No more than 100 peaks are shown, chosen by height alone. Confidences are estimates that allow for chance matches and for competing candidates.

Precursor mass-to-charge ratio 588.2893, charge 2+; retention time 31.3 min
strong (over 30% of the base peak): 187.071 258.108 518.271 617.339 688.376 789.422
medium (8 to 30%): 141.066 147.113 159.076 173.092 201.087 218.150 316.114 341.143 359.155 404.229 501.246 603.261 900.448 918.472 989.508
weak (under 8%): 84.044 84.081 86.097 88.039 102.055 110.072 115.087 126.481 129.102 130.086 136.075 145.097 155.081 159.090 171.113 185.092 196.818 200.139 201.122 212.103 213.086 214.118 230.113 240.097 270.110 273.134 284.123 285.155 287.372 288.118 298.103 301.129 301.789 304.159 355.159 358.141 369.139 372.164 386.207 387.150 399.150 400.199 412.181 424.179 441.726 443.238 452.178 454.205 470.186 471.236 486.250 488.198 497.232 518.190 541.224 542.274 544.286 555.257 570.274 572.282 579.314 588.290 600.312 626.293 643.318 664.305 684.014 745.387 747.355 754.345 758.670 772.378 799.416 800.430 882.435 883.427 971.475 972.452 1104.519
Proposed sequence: ADAETAVNWAK (confidence 99%)
Modifications: none | Elemental formula: C51H78N14O18 | Theoretical neutral mass: 1174.5619 Da | Explained intensity: 79% | Cleavages seen: 9 of 10 | Protein: CFEM domain-containing protein (SMACR_07261, A0A8S8ZM81) | Location: 74-84
Assignments: 789.422 y7+, 187.071 b2+, 688.376 y6+, 617.339 y5+, 258.108 b3+, 518.271 y4+, 159.076 a2+, 201.087 internal-AE, 918.472 y8+, 404.229 y3+, 989.508 y9+, 173.092 internal-TA, 147.113 y1+, 218.150 y2+, 900.448 y8-H2O+, 316.114 internal-DAE, 359.155 a4+, 501.246 y4-NH3+, 386.207 y7-H2O++, 301.129 internal-NW, 372.164 internal-NWA, 129.102 y1-H2O+, 470.186 b5-H2O+, 230.113 a3+, 285.155 internal-AVN, 130.086 y1-NH3+, 102.055 imm E, 387.150 b4+, 400.199 internal-VNW, 214.118 internal-VN, 298.103 internal-DAE-H2O, 273.134 internal-NW-CO, 84.044 imm E-H2O, 155.081 internal-TA-H2O, 488.198 b5+, 159.090 imm W, 369.139 b4-H2O+, 471.236 internal-AVNW, 84.081 imm K-NH3, 145.097 internal-TA-CO, 240.097 b3-H2O+, 600.312 y5-NH3+, 200.139 y2-H2O+, 486.250 y9-H2O++, 588.290 parent++, 541.224 b6-H2O+, 201.122 y2-NH3+, 171.113 internal-AV, 88.039 imm D

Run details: The sample was sourced from Sordaria macrospora. Conditions of this sample: strain: R19027 (wild type); genotype: wild type; genome: PRJNA391581; material: mycelium; time: 7 days; medium: BMM liquid medium; method: trypsin digestion, pH 8. The digestion used trypsin.